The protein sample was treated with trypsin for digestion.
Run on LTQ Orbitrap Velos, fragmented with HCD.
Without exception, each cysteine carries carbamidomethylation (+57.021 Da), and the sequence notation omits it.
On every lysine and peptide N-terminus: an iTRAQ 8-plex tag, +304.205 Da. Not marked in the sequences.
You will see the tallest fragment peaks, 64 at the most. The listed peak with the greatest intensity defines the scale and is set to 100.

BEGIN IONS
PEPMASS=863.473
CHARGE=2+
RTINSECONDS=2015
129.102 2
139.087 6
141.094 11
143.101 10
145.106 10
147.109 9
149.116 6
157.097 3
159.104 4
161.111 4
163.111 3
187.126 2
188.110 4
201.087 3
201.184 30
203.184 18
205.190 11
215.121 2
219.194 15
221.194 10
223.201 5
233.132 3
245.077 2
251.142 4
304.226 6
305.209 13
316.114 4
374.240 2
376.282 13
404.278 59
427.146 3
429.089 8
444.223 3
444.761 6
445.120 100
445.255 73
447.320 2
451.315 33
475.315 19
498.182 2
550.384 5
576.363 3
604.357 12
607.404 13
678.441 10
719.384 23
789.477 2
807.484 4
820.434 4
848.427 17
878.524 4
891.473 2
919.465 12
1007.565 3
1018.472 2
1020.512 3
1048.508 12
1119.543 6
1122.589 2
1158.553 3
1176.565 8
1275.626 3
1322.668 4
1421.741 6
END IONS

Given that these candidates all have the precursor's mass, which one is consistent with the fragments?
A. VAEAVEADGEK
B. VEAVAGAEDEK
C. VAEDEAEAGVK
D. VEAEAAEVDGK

Answer: C (VAEDEAEAGVK). Matched b and y ions by option: 7 for A, 6 for B, 19 for C and 6 for D.

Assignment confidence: 99%
Peak identities:
mz,ion
451.32,y1
550.38,y2
607.40,y3
678.44,y4
807.48,y5
878.52,y6
1007.57,y7
1122.59,y8
1322.67,y10
404.28,b1
475.32,b2
604.36,b3
719.38,b4
848.43,b5
919.47,b6
1048.51,b7
1119.54,b8
1176.57,b9
1275.63,b10
789.48,y5-H2O
1158.55,b9-H2O
376.28,a1
447.32,a2
576.36,a3
820.43,a5
891.47,a6
1020.51,a7
316.11,int(AED)
305.21,intact tag